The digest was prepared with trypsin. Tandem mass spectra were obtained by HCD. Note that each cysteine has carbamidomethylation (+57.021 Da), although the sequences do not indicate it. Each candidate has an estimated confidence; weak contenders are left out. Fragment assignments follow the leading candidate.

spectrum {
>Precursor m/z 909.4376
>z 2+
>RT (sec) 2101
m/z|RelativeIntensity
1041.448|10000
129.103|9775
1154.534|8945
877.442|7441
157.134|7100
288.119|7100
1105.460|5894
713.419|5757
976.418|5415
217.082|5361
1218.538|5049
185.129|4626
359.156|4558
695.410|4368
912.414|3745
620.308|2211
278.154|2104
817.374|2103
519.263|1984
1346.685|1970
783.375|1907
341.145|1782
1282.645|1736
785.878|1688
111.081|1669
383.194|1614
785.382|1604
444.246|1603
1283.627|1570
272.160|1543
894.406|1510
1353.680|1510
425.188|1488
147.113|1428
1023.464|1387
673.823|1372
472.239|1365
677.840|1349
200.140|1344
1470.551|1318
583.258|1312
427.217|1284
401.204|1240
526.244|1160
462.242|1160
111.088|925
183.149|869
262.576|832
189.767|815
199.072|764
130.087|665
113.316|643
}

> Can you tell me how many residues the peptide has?
Number of residues: 16.

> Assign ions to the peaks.
y1 +K: 147.113
y2 +M: 278.154
y3 +M(ox): 425.188
y4 +T: 526.244
y5 +G: 583.258
y8 +EYT: 976.418
y9 +E: 1105.460
y10 +L: 1218.538
y11++ +K: 673.823
y14++ +SEA: 817.374
b2 +AI: 185.129
b3 +S: 272.160
b4 +E: 401.204
b5 +A: 472.239
b7 +KL: 713.419
y1-H2O: 129.103
y1-NH3: 130.087
y4-CH4SO: 462.242
y5-CH4SO: 519.263
y6-CH4SO: 620.308
y7-CH4SO: 783.375
y8-CH4SO: 912.414
y10-CH4SO: 1154.534
y11-CH4SO: 1282.645
y12-CH4SO: 1353.680
y14-CH4SO++: 785.382
b4-H2O: 383.194
b7-H2O: 695.410
a2: 157.134
a5: 444.246
prec-CH4SO++: 877.442
internal-SEA: 288.119
y14-CH4SO++ isotope: 785.878

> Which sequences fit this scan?
AISEAKLEEYTGTM(ox)MK
Chance of being right: 90%
Alternative assignments: AISEAKLEEYTGTMM(ox)K 10%

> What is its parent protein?
Secretagogin (SCGN, O76038), residues 144 to 159.

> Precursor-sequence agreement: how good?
+1.1 ppm, based on a calculated m/z of 909.4366.